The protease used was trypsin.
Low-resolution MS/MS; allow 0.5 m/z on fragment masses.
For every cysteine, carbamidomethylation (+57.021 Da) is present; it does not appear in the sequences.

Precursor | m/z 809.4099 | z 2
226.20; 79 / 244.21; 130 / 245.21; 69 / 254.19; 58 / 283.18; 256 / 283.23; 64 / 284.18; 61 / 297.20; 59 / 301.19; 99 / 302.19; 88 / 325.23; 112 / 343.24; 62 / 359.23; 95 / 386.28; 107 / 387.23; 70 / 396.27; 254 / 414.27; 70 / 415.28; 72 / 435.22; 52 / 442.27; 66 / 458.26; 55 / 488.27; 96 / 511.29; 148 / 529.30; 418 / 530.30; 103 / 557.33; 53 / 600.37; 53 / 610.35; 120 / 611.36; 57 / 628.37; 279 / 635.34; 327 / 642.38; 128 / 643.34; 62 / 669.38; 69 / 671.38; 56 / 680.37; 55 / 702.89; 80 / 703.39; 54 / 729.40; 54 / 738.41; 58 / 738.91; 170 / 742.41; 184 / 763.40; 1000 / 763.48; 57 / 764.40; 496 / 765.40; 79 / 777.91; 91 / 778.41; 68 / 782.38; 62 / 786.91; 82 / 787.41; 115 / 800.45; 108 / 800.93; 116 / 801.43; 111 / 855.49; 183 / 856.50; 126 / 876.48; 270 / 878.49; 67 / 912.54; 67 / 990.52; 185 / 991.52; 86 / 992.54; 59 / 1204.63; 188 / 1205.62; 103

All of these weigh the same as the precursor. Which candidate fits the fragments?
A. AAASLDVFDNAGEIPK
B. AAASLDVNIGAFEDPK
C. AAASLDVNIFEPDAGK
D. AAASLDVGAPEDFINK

Selected: B, AAASLDVNIGAFEDPK.

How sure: 99%
Interpreted peaks: y(2) +PK = 244.21, y(3) +D = 359.23, y(4) +E = 488.27, y(5) +F = 635.34, y(7) +GA = 763.40, y(8) +I = 876.48, y(9) +N = 990.52, y(11) +DV = 1204.63, y(13)^2 +SL = 702.89, y(14)^2 +A = 738.41, b(4) = 301.19, b(5) +L = 414.27, b(6) +D = 529.30, b(7) +V = 628.37, b(8) +N = 742.41, b(9) +I = 855.49, b(10) +G = 912.54, y(2)-H2O = 226.20, b(4)-H2O = 283.18, b(5)-H2O = 396.27, b(6)-H2O = 511.29, b(7)-H2O = 610.35, a(5) = 386.28, a(7) = 600.37, p-H2O^2 = 800.45, b(6)+i = 530.30, b(9)+i = 856.50, y(9)+i = 991.52, y(11)+i = 1205.62